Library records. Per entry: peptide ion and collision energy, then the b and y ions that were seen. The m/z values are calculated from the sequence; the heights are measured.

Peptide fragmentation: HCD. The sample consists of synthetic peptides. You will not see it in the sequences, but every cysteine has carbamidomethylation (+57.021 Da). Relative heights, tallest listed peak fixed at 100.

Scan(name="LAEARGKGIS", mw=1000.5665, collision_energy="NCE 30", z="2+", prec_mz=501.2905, mz_array=[106.050,185.128,219.134,276.155,314.171,344.709,363.716,392.227,404.250,409.230,444.749,448.769,461.272,541.309,617.373,688.410,726.426,783.447,817.453,888.490,896.531], intensity_array=[7,58,8,3,7,17,6,25,2,25,53,100,4,6,6,22,36,53,60,46,2], label=["y1","b2","y2","y3","b3","y7^2","b7^2","b8^2","y4","y8^2","y9^2","b9^2","y5","b5","y6","y7","b7","b8","y8","y9","b9"])

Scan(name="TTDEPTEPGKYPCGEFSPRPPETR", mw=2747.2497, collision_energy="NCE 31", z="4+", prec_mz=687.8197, mz_array=[175.119,203.103,276.167,300.161,318.130,426.738,447.172,510.577,543.788,564.931,599.315,607.630,608.309,626.637,636.820,658.988,702.002,716.836,735.685,765.362,768.036,811.050,846.894,849.392,883.075,910.941,939.452,987.978,1052.500,1103.023], intensity_array=[6,28,42,4,20,2,11,16,15,4,11,3,4,3,8,53,5,12,8,100,64,12,50,25,3,7,14,93,4,6], label=["y1","b2","y2","y5^2","b3","y7^2","b4","y13^3","y9^2","y14^3","y5","y15^3","y10^2","y16^3","y11^2","y17^3","y18^3","y12^2","y19^3","y13^2","y20^3","y21^3","y14^2","y22^3","y23^3","y15^2","y16^2","y17^2","y18^2","y19^2"])

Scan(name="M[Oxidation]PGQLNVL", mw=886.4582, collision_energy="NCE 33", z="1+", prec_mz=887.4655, mz_array=[231.170,245.095,302.117,430.175,458.297,543.260,586.356,657.302,740.430,756.371], intensity_array=[7,55,30,100,4,47,6,29,28,27], label=["y2","b2","b3","b4","y4","b5","y5","b6","y7","b7"])

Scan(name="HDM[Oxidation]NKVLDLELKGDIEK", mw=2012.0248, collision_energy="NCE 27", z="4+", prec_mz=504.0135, mz_array=[147.113,253.093,276.155,321.637,345.195,371.171,389.239,400.129,401.737,424.906,427.713,466.258,485.227,504.266,522.800,538.642,541.769,542.271,561.288,580.314,587.654,606.290,636.856,642.266,686.390,689.383,741.335,802.467,812.904,931.509,1159.620], intensity_array=[11,9,2,8,2,15,6,1,15,3,4,3,3,78,22,1,1,2,17,51,2,4,100,6,16,9,3,8,3,4,1], label=["y1","b2","y2","b5^2","y6^2","b6^2","y3","b3","y7^2","y11^3","b7^2","y8^2","b8^2","y4","y9^2","y14^3","b9^2","b14^3","y5","y10^2","y15^3","b10^2","y11^2","b5","y12^2","y6","b6","y7","b14^2","y8","y10"])

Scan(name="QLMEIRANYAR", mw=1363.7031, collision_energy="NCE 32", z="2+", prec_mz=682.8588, mz_array=[175.119,242.150,432.246,523.262,594.299,1190.599], intensity_array=[100,38,100,12,50,38], label=["y1","b2","y7^2","y4","y5","b10"])

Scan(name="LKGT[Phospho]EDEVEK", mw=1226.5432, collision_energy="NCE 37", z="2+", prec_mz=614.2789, mz_array=[147.113,242.186,276.155,299.208,375.224,480.222,504.266,557.737,609.264,619.293,724.291,748.336,853.334,952.402,986.371,1081.445,1114.466], intensity_array=[100,57,77,12,53,4,45,85,7,51,24,61,29,14,44,4,5], label=["y1","b2","y2","b3","y3","b4","y4","y9^2","b5","y5","b6","y6","b7","b8","y8","b9","y9"])

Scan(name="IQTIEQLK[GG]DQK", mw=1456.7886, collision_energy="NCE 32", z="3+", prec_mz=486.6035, mz_array=[147.113,242.150,275.171,316.672,343.198,373.214,390.198,437.243,456.282,501.764,558.306,585.324,608.830,632.336,656.349,713.383,745.420,826.467,873.479,1002.521,1115.605,1216.653], intensity_array=[26,72,58,3,36,4,59,2,10,5,7,20,4,100,8,7,58,1,21,56,7,2], label=["y1","b2","y2","y4^2","b3","y5^2","y3","y6^2","b4","y7^2","y8^2","b5","y9^2","y4","b10^2","b6","y5","b7","y6","y7","y8","y9"])

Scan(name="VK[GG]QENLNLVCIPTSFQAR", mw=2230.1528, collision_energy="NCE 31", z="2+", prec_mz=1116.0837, mz_array=[175.119,246.156,342.214,374.215,470.272,599.315,608.315,709.363,713.358,806.416,826.442,919.500,940.485,1053.569,1079.530,1152.637,1178.599,1291.683,1312.668,1405.726,1425.752,1518.810,1632.853,1761.895,1889.954], intensity_array=[5,4,6,4,9,5,4,4,4,100,10,18,5,7,57,9,35,14,3,22,4,8,7,6,4], label=["y1","y2","b2","y3","b3","b4","y5","y6","b5","y7","b6","y8","b7","b8","y9","b9","y10","y11","b10","y12","b11","y13","y14","y15","y16"])

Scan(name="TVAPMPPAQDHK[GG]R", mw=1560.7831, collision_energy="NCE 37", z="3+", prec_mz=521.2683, mz_array=[175.119,201.123,272.160,277.662,399.204,417.257,434.723,483.249,531.776,554.316,597.307,669.343,797.401,868.438,965.491,1062.544,1193.584], intensity_array=[6,30,4,1,1,3,5,43,100,19,2,6,6,9,28,17,3], label=["y1","b2","b3","y3^2","y5^2","y2","y6^2","y7^2","y8^2","y3","b6","y4","y5","y6","y7","y8","y9"])

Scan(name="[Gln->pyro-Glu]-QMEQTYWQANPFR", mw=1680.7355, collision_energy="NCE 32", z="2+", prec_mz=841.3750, mz_array=[175.119,243.080,322.187,372.122,419.240,500.181,533.283,601.229,604.320,732.379,918.458,950.371,1081.521,1182.569], intensity_array=[27,14,6,17,81,12,38,38,48,59,100,8,42,27], label=["y1","b2","y2","b3","y3","b4","y4","b5","y5","y6","y7","b7","y8","y9"])

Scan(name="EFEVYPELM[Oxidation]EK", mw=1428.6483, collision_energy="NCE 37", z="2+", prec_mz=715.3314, mz_array=[147.113,276.155,277.118,381.689,406.161,423.191,463.220,505.229,536.275,665.317,762.370,925.434,1024.502,1153.545], intensity_array=[8,11,74,18,49,31,2,4,38,11,100,35,8,2], label=["y1","y2","b2","y6^2","b3","y3","y7^2","b4","y4","y5","y6","y7","y8","y9"])

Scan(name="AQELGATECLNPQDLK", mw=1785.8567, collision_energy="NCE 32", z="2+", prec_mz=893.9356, mz_array=[147.113,200.103,260.197,329.146,375.224,442.230,499.251,503.282,570.288,600.335,671.336,714.378,800.378,827.462,960.409,987.493,1116.535,1187.536,1217.583,1288.620,1345.642,1458.726,1587.768], intensity_array=[8,64,11,59,12,6,3,3,3,100,2,28,1,10,1,20,18,1,29,13,43,12,8], label=["y1","b2","y2","b3","y3","b4","b5","y4","b6","y5","b7","y6","b8","y7","b9","y8","y9","b11","y10","y11","y12","y13","y14"])

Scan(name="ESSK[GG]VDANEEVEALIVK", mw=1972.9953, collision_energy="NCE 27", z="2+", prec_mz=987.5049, mz_array=[147.113,246.181,359.265,472.349,543.386,546.252,645.320,672.429,716.315,751.834,760.347,771.497,835.952,879.468,900.540,922.984,1029.583,1143.626,1214.663,1329.690,1428.758], intensity_array=[11,17,14,9,13,9,22,14,4,12,9,13,16,19,15,6,18,30,29,100,49], label=["y1","y2","y3","y4","y5","b4","b5","y6","b12^2","b13^2","b6","y7","y14^2","y15^2","y8","y16^2","y9","y10","y11","y12","y13"])

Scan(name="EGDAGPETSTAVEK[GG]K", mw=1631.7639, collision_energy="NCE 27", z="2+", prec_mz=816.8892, mz_array=[147.113,187.071,302.098,373.135,389.251,430.157,518.293,602.314,617.362,630.825,656.252,666.344,688.399,723.857,752.368,757.300,789.446,844.332,876.479,977.526,1016.417,1106.569,1115.485,1203.622,1244.528,1260.643,1331.680,1486.666], intensity_array=[12,4,26,15,34,24,43,77,28,51,8,34,20,14,10,6,29,4,62,57,5,11,9,100,6,82,7,4], label=["y1","b2","b3","b4","y2","b5","y3","y10^2","y4","y11^2","b7","y12^2","y5","y13^2","y14^2","b8","y6","b9","y7","y8","b11","y9","b12","y10","b13","y11","y12","b14"])